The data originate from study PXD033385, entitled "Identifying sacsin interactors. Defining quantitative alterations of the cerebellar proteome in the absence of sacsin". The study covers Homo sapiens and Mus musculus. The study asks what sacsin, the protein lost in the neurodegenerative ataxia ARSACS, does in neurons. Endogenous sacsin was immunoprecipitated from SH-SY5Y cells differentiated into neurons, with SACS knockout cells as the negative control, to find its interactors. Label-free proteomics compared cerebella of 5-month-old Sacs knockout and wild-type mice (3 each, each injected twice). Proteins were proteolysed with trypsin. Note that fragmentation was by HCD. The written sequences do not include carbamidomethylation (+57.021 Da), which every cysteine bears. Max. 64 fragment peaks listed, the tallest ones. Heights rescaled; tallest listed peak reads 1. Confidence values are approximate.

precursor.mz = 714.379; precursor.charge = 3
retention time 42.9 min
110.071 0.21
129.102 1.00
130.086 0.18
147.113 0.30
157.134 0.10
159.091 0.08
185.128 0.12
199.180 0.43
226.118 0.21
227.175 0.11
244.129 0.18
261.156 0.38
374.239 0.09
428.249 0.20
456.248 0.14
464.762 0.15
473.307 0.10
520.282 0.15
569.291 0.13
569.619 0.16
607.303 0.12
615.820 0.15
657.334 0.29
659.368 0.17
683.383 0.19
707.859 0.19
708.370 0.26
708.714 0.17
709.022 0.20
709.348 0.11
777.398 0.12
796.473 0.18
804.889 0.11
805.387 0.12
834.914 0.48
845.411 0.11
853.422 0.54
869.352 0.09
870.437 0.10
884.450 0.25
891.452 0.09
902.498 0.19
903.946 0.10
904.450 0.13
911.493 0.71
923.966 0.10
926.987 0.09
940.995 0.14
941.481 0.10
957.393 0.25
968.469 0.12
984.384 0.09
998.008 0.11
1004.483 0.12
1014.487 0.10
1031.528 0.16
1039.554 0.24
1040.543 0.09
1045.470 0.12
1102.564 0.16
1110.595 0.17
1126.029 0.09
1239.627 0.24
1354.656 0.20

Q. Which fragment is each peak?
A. 147.11 (y1+ +K), 261.16 (y2+ +N), 374.24 (y3+ +L), 473.31 (y4+ +V), 659.37 (y6+ +AD), 902.50 (y8+ +DK), 1031.53 (y9+ +E), 1102.56 (y10+ +A), 615.82 (y11++ +Q), 185.13 (b2+ +IA), 683.38 (b6+), 796.47 (b7+ +L), 911.49 (b8+ +D), 456.25 (b8++), 1039.55 (b9+ +Q), 520.28 (b9++), 1110.60 (b10+ +A), 1239.63 (b11+ +E), 1354.66 (b12+ +D), 777.40 (b14++ +KA), 834.91 (b15++ +D), 884.45 (b16++ +V), 941.00 (b17++ +L), 998.01 (b18++ +N), 129.10 (y1-H2O+), 130.09 (y1-NH3+), 244.13 (y2-NH3+), 607.30 (y11-NH3++), 157.13 (a2+), 708.37 (parent-H2O+++)

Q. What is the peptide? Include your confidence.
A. IALRNDLDQAEDKADVLNK
Confidence in the match: 99%

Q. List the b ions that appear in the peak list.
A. b2, b6, b7, b8, b9, b10, b11, b12, b14, b15, b16, b17 and b18.

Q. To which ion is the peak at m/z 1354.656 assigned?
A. What appears at m/z 1354.656 is b12+, namely the first 12 residues (IALRNDLDQAED), charge 1+.

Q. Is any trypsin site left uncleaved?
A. missed=2; after R4 and K13.

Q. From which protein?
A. Rab GTPase-activating protein 1-like, isoform 10 (RABGAP1L, B7ZAP0, Homo sapiens), residues 42 to 60; it is shared, with other genes numbering 1.